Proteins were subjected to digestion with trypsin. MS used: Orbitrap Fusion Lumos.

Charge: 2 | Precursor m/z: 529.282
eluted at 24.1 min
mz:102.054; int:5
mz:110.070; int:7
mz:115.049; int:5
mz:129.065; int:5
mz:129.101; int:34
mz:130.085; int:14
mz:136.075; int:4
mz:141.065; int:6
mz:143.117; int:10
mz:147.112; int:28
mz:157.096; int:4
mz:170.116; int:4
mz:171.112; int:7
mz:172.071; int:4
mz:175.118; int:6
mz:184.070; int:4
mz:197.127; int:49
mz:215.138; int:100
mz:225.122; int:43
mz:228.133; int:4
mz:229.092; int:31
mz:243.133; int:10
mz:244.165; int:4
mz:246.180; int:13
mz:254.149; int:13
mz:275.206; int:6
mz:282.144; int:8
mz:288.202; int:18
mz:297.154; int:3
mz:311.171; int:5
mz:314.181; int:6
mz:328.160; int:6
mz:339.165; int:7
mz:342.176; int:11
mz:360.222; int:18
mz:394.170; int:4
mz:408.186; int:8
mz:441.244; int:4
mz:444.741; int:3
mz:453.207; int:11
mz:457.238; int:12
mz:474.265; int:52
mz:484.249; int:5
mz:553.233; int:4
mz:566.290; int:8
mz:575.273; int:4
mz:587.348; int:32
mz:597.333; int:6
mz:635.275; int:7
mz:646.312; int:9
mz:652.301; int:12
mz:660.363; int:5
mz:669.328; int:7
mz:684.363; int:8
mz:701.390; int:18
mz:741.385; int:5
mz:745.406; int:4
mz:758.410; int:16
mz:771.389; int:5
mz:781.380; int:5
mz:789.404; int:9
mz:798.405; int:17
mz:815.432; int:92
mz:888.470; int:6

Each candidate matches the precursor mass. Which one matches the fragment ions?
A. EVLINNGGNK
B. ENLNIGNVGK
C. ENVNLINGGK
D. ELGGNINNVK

Candidate D, ELGGNINNVK.

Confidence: 99%
Peak annotations: [(102.054, "a1"), (115.049, "internal GG"), (129.101, "y1-H2O"), (130.085, "y1-NH3"), (143.117, "internal LG-CO"), (147.112, "y1"), (171.112, "internal LG"), (172.071, "internal GN"), (215.138, "a2"), (225.122, "b2-H2O"), (228.133, "internal NI"), (229.092, "internal NN"), (243.133, "b2"), (246.180, "y2"), (282.144, "b3-H2O"), (328.160, "internal NNV"), (339.165, "b4-H2O"), (342.176, "internal NIN"), (360.222, "y3"), (441.244, "internal INNV"), (453.207, "b5-H2O"), (457.238, "y4-NH3"), (474.265, "y4"), (566.290, "b6-H2O"), (587.348, "y5"), (684.363, "y6-NH3"), (701.390, "y6"), (741.385, "y7-NH3"), (758.410, "y7"), (798.405, "y8-NH3"), (815.432, "y8")]